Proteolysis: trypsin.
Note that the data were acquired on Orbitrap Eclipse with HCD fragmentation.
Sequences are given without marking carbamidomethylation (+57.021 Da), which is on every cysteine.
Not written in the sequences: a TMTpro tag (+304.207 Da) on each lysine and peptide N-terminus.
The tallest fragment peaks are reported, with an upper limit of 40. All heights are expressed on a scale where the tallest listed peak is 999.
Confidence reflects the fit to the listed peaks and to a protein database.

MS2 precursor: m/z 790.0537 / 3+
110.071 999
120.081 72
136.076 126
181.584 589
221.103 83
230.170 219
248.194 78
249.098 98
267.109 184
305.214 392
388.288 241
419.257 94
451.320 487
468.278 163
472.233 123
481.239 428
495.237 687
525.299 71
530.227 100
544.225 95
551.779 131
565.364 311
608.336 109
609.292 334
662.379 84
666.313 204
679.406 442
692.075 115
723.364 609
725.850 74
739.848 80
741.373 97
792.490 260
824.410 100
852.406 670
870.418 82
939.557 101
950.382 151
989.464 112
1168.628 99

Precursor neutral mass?
2367.139 Da, obtained as 3 × (m/z − 1.00728).

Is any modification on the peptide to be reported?
Yes, it has phosphorylation on T3.

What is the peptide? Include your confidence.
YGT(+79.97)DEHIDNFLNNK
Certainty: 0.99

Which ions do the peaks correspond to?
110.071: Imm-H
120.081: Imm-F
136.076: Imm-Y
249.098: int(EH-H2O)
267.109: int(EH)
305.214: intact tag
451.320: y1
468.278: b1
495.237: b6-H3PO4++
525.299: b2
544.225: b6++
551.779: b7-H3PO4++
565.364: y2
608.336: b3-H3PO4
609.292: b8-H3PO4++
662.379: y3-NH3
666.313: b9-H3PO4++
679.406: y3
723.364: b4-H3PO4
739.848: b10-H3PO4++
792.490: y4
852.406: b5-H3PO4
939.557: y5
950.382: b5
989.464: b6-H3PO4
1168.628: y7

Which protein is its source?
Calponin homology domain-containing protein, putative (PF3D7_1447800, Q8IKZ7), residues 739 to 752.